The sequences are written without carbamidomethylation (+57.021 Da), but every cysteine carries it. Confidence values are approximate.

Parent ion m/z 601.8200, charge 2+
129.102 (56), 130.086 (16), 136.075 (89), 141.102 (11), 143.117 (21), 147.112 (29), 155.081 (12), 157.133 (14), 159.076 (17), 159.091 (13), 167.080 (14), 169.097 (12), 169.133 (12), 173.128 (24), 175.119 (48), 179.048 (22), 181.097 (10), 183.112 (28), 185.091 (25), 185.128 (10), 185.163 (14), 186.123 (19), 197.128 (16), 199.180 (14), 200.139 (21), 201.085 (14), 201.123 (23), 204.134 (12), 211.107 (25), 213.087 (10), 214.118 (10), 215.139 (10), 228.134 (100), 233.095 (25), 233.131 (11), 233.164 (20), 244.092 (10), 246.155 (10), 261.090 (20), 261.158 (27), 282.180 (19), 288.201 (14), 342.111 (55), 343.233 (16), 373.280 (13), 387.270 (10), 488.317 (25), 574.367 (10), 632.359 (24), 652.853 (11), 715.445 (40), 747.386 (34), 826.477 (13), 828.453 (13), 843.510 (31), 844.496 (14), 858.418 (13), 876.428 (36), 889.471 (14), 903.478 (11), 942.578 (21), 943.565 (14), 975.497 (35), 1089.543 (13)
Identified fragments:
* 129.10 = y1-H2O
* 130.09 = y1-NH3
* 147.11 = y1
* 200.14 = a2
* 211.11 = b2-NH3
* 228.13 = b2
* 373.28 = y3
* 632.36 = y6
* 747.39 = y7
* 858.42 = y8-H2O
* 876.43 = y8
* 975.50 = y9
* 1089.54 = y10
Assignment: LNVEDGSDLLK
How sure: confident, 99%
Theoretical neutral mass: 1201.6190 Da
Bonds covered: 7 of 10
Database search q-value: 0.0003
Protein's organism: Phaeodactylum tricornutum
Observed mass: 1201.625 Da
Stretches of unproven order: G6-D8

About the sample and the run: Species: Phaeodactylum tricornutum. Experimental condition: material: cells. The digest was prepared with trypsin. Measured on Q Exactive Plus.